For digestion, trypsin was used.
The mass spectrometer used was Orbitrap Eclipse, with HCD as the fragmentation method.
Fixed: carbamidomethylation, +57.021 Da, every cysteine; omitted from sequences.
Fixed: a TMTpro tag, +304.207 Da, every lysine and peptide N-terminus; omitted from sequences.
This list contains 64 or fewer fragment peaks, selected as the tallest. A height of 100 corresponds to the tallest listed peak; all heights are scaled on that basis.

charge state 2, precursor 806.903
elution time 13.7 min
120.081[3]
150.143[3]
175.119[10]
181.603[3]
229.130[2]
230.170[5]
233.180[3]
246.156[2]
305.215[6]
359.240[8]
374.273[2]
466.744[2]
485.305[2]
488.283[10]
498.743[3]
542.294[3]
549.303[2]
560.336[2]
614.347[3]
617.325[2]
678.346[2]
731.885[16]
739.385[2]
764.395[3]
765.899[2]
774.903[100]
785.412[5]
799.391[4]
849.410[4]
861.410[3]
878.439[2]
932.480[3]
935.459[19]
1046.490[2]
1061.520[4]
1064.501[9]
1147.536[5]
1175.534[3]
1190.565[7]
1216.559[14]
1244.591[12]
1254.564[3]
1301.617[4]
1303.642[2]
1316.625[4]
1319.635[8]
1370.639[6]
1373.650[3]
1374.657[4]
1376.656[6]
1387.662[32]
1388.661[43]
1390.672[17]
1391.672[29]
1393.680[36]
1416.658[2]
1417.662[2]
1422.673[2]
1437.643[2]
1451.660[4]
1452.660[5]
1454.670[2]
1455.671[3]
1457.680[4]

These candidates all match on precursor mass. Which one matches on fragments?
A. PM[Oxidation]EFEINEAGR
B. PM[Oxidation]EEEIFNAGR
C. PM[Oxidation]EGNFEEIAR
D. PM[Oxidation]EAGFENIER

C: PM[Oxidation]EGNFEEIAR.

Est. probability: 0.95
Marked peaks:
ion	m/z
Imm-F	120.081
y1	175.119
y2-17	229.130
y2	246.156
cleaved tag	305.215
y3	359.240
a1	374.273
b2-64	485.305
y4	488.283
b2	549.303
b3-64	614.347
y5	617.325
b3	678.346
y6	764.395
parent-64^2+	774.903
b5-64	785.412
b5	849.410
y7-17	861.410
y7	878.439
b6-64	932.480
y8	935.459
y9-18	1046.490
b7-64	1061.520
y9	1064.501
y10-64	1147.536
b8-64	1190.565
b8	1254.564
b9-64	1303.642